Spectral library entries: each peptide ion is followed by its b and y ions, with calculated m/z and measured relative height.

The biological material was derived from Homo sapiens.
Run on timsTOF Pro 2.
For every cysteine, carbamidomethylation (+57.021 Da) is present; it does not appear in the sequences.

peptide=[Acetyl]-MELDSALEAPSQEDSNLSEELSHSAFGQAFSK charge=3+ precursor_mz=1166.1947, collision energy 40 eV
1) 1483.686 | 0.471 "y28++"
2) 1404.652 | 0.244 "y26++"
3) 1348.109 | 0.370 "y25++"
4) 1283.588 | 0.420 "y24++"
5) 1278.058 | 0.933 "b23++"
6) 1248.070 | 0.487 "y23++"
7) 1166.559 | 1.000 "y11"
8) 1002.445 | 0.260 "b9"
9) 931.408 | 0.286 "b8"
10) 802.365 | 0.588 "b7"
11) 769.368 | 0.807 "y14++"
12) 689.281 | 0.487 "b6"
13) 618.244 | 0.344 "b5"
14) 531.212 | 0.386 "b4"

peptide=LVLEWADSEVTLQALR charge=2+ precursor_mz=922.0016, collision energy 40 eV
1) 1202.638 | 0.247 "y11"
2) 1142.573 | 0.361 "b10"
3) 1131.600 | 0.608 "y10"
4) 1043.504 | 0.423 "b9"
5) 1016.573 | 0.371 "y9"
6) 929.541 | 0.206 "y8"
7) 914.462 | 0.217 "b8"
8) 827.430 | 0.557 "b7"
9) 800.499 | 0.433 "y7"
10) 712.403 | 0.557 "b6"
11) 701.430 | 0.258 "y6"
12) 641.366 | 0.722 "b5"
13) 600.383 | 0.474 "y5"
14) 487.299 | 0.443 "y4"
15) 455.286 | 0.619 "b4"
16) 359.240 | 1.000 "y3"
17) 326.244 | 0.268 "b3"

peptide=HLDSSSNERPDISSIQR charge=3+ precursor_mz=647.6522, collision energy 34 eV
1) 915.489 | 0.746 "y8"
2) 902.445 | 1.000 "y16++"
3) 870.359 | 0.508 "b8"
4) 845.903 | 0.731 "y15++"
5) 788.390 | 0.461 "y14++"
6) 741.316 | 0.377 "b7"
7) 703.410 | 0.277 "y6"
8) 619.773 | 0.600 "b11++"
9) 600.820 | 0.754 "y10++"
10) 590.326 | 0.777 "y5"
11) 540.241 | 0.469 "b5"
12) 513.734 | 0.584 "b9++"
13) 503.294 | 0.154 "y4"
14) 366.177 | 0.454 "b3"
15) 251.150 | 0.869 "b2"

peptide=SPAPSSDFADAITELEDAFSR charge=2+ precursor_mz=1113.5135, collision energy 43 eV
1) 1437.686 | 0.654 "y13"
2) 1251.622 | 0.615 "y11"
3) 1067.500 | 0.654 "y9"
4) 1046.443 | 0.461 "b11"
5) 975.405 | 0.212 "b10"
6) 966.453 | 0.558 "y8"
7) 837.410 | 0.865 "y7"
8) 724.326 | 0.769 "y6"
9) 642.273 | 1.000 "b7"

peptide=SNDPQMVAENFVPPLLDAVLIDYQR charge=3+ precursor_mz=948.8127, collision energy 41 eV
1) 1512.842 | 0.103 "y13"
2) 1415.789 | 0.048 "y12"
3) 1332.589 | 0.085 "b12"
4) 1233.521 | 0.106 "b11"
5) 1205.652 | 0.118 "y10"
6) 1092.568 | 0.030 "y9"
7) 1086.452 | 0.027 "b10"
8) 977.541 | 0.039 "y8"
9) 972.409 | 0.040 "b9"
10) 906.504 | 0.072 "y7"
11) 879.993 | 0.073 "y15++"
12) 843.367 | 0.097 "b8"
13) 807.436 | 0.239 "y6"
14) 806.459 | 0.133 "y14++"
15) 772.329 | 0.425 "b7"
16) 756.925 | 1.000 "y13++"
17) 708.398 | 0.093 "y12++"
18) 694.352 | 0.145 "y5"
19) 673.261 | 0.151 "b6"
20) 581.268 | 0.265 "y4"
21) 542.221 | 0.058 "b5"
22) 466.241 | 0.039 "y3"
23) 303.178 | 0.093 "y2"

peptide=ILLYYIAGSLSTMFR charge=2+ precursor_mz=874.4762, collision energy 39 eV
1) 1408.693 | 0.296 "y12"
2) 1295.725 | 0.802 "b12"
3) 1245.630 | 0.802 "y11"
4) 1082.566 | 0.704 "y10"
5) 969.482 | 0.889 "y9"
6) 907.529 | 0.543 "b8"
7) 898.445 | 1.000 "y8"
8) 850.507 | 0.938 "b7"
9) 841.424 | 0.494 "y7"
10) 779.470 | 0.963 "b6"
11) 754.392 | 0.333 "y6"
12) 666.386 | 0.506 "b5"
13) 641.308 | 0.729 "y5"
14) 554.276 | 0.654 "y4"
15) 503.323 | 0.629 "b4"
16) 340.259 | 0.914 "b3"

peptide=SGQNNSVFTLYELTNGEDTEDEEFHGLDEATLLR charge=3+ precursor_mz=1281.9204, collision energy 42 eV
1) 1672.278 | 0.725 "y29++"
2) 1455.170 | 0.571 "y25++"
3) 1398.628 | 1.000 "y24++"
4) 1145.509 | 0.978 "y20++"
5) 1088.487 | 0.461 "y19++"
6) 987.547 | 0.615 "y9"
7) 834.374 | 0.583 "b8"
8) 817.441 | 0.352 "y7"
9) 700.862 | 1.000 "y12++"
10) 687.306 | 0.450 "b7"
11) 562.807 | 0.813 "y10++"
12) 502.335 | 0.923 "y4"
13) 501.205 | 0.648 "b5"
14) 273.119 | 0.901 "b3"

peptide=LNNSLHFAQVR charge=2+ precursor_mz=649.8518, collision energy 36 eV
1) 1071.569 | 0.357 "y9"
2) 957.526 | 0.616 "y8"
3) 870.494 | 0.491 "y7"
4) 826.421 | 0.625 "b7"
5) 757.410 | 1.000 "y6"
6) 679.352 | 0.348 "b6"
7) 620.352 | 0.732 "y5"
8) 473.283 | 0.509 "y4"
9) 429.209 | 0.312 "b4"
10) 342.177 | 0.536 "b3"